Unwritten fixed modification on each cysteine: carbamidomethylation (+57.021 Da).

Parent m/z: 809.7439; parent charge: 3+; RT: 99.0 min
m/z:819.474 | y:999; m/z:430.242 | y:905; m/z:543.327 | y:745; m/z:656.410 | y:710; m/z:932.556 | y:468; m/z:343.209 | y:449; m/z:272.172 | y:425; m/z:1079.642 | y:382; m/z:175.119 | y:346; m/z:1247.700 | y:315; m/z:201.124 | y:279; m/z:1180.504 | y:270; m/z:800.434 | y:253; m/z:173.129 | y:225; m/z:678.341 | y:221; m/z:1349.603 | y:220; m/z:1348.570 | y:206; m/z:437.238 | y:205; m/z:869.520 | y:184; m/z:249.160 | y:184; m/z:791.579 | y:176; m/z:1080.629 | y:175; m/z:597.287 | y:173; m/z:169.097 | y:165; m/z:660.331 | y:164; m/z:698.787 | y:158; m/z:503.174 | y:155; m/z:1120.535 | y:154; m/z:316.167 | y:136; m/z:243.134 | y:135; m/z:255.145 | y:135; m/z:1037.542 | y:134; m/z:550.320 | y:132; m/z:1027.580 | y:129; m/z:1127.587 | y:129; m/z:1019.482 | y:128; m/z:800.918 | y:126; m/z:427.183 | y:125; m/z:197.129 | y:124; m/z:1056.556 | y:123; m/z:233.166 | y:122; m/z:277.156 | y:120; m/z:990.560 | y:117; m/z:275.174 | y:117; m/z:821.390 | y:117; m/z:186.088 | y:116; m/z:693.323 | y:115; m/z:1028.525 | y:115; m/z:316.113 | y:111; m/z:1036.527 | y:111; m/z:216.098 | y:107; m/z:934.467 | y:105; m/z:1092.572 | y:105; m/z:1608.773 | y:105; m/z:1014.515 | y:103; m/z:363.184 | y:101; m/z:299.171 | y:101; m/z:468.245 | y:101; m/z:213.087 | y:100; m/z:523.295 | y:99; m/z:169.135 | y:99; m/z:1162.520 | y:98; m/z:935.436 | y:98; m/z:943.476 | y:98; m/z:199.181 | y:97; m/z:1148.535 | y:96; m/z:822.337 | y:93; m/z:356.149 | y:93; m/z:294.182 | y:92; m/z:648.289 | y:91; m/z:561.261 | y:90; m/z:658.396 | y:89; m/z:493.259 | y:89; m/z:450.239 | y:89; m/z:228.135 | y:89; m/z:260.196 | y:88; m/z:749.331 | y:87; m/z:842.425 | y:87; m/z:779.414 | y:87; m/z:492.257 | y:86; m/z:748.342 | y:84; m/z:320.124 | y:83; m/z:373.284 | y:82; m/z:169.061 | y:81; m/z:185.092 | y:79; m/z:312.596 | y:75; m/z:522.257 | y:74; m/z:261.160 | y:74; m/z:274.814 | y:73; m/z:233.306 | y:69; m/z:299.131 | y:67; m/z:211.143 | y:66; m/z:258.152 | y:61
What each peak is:
  175.119 y1 +R
  272.172 y2 +P
  343.209 y3 +A
  430.242 y4 +S
  543.327 y5 +L
  656.410 y6 +L
  819.474 y7 +Y
  932.556 y8 +L
  201.124 b2 +SL
  522.257 b5 +ASY
  678.341 b7 +GV
  1180.504 b12
  255.145 y2-NH3
  561.261 b6-H2O
  660.331 b7-H2O
  173.129 a2
  169.097 internal-PA
  185.092 internal-DP-CO
  213.087 internal-DP
  216.098 internal-SQ
  233.166 internal-FL-CO
  249.160 internal-LY-CO
  261.160 internal-FL
  277.156 internal-LY
  316.167 internal-PAF
Peptide call: SLASYGVSQDGDPAFLYLLSAPR (99%)
Elemental formula: C110H167N27O35 | Calculated monoisotopic mass: 2426.2118 Da | Share of listed intensity explained: 48% | Bonds covered: 12 of 22 | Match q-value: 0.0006 | Protein: Sharpin (Sharpin, Q91WA6) | Position in protein: 279-301 | Order taken from the database: S1-L2, A3-Y5, G6-V7, S8-D12, P13-F15

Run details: Sample: Mus musculus. The protease here was trypsin. Method used for fragmentation: HCD.